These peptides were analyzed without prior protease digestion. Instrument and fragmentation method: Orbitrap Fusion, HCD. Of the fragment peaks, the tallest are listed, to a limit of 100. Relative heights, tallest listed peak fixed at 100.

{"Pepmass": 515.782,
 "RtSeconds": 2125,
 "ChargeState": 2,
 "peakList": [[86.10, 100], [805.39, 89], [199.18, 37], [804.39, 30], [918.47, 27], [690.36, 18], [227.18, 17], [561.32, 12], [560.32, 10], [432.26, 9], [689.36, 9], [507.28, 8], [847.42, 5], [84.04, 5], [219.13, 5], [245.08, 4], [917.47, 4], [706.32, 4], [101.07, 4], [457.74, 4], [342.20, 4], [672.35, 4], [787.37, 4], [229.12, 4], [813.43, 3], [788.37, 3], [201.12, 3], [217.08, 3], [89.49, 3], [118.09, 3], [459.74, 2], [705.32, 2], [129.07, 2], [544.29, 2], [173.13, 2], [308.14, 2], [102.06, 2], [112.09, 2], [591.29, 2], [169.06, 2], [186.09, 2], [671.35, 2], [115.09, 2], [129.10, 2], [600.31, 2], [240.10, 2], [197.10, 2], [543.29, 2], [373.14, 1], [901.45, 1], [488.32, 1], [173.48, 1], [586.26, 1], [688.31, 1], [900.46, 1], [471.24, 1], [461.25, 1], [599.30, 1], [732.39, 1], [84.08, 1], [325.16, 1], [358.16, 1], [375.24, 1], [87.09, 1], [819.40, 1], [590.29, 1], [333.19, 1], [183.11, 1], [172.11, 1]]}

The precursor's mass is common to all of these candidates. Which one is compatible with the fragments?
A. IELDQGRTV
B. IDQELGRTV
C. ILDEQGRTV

Answer: C
The b and y ion matches total 8 for A, 7 for B and 12 for C.

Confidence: almost certain
Annotated peaks:
ion	m/z
immonium L/I	86.10
a2	199.18
y7	804.39
b2	227.18
y5	560.32
y4	432.26
y6	689.36
immonium E-H2O	84.04
y2	219.13
DE internal	245.08
y8	917.47
immonium Q	101.07
b3	342.20
LD internal	229.12
y2-H2O	201.12
DE-CO internal	217.08
y1	118.09
immonium E	102.06
immonium R-NH3	112.09
QG internal	186.09
y6-H2O	671.35
y5-NH3	543.29
DEQ internal	373.14
b4	471.24
b5	599.30
LDE internal	358.16
y3	375.24